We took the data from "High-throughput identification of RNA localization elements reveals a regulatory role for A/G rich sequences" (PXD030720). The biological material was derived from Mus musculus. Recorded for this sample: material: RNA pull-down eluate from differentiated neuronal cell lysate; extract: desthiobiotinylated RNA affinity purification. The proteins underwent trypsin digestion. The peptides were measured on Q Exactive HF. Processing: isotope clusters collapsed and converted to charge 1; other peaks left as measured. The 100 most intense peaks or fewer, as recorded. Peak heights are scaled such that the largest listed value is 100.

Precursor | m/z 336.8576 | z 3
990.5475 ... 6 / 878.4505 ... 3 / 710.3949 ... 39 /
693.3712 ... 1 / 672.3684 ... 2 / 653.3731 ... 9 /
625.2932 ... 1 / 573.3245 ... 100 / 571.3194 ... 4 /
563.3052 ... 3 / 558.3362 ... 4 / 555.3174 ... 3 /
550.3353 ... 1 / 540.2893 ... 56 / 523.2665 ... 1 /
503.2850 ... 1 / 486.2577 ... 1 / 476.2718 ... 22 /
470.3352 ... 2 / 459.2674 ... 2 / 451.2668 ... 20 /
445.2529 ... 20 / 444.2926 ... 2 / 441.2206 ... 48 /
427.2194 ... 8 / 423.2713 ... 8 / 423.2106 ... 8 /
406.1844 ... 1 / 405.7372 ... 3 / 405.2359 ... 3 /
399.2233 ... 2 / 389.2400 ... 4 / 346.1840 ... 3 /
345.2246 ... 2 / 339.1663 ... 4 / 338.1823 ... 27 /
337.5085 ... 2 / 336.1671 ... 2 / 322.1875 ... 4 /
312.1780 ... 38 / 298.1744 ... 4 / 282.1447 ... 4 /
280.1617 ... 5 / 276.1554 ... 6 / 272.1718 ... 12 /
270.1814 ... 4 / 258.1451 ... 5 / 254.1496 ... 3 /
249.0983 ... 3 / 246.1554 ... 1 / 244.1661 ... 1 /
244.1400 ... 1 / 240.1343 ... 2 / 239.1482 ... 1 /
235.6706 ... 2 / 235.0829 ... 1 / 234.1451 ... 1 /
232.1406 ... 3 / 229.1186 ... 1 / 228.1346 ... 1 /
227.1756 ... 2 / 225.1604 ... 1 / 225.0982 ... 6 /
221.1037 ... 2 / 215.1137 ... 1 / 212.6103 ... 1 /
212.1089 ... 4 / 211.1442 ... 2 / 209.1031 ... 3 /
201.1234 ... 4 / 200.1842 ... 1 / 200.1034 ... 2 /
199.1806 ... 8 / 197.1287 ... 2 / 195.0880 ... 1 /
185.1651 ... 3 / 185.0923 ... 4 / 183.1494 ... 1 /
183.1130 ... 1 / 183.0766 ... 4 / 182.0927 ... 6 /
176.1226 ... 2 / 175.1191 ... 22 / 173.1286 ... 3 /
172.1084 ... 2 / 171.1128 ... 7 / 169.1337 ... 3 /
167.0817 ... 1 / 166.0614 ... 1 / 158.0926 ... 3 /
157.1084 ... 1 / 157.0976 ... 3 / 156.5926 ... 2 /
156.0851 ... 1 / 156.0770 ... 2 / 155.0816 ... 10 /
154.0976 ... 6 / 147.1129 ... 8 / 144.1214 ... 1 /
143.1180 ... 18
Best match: QAVGLVEHR
Estimated probability: 0.99
Mods: none | Chemical formula: C43H73N15O13 | Theoretical neutral mass: 1007.5512 Da | Matched intensity: 47% | Backbone bonds with an ion: 7 of 8 | From protein: Unconventional prefoldin RPB5 interactor (Uri1, Q3TLD5) | Organism: Mus musculus | Order not shown by the fragments: Q1-A2
Peaks accounted for: 143.1180 is AV-CO internal, 144.1214 is AV-CO internal isotope, 156.5926 is y2^2, 157.0976 is VG internal, 157.1084 is y1-H2O, 158.0926 is y1-NH3, 171.1128 is AV internal, 172.1084 is a2, 175.1191 is y1, 176.1226 is y1 isotope, 182.0927 is b2-H2O, 183.0766 is b2-NH3, 200.1034 is b2, 201.1234 is VE-CO internal, 212.1089 is y3-H2O^2, 212.6103 is y3-H2O^2 isotope, 228.1346 is AVG internal, 229.1186 is VE internal, 270.1814 is VGL internal, 282.1447 is b3-NH3, 312.1780 is y2, 339.1663 is b4-NH3, 399.2233 is GLVE internal, 405.2359 is y7^2, 405.7372 is y7^2 isotope, 423.2106 is y3-H2O, 441.2206 is y3, 451.2668 is b5-H2O, 523.2665 is y4-NH3, 540.2893 is y4, 550.3353 is b6-H2O, 653.3731 is y5, 693.3712 is y6-NH3, 710.3949 is y6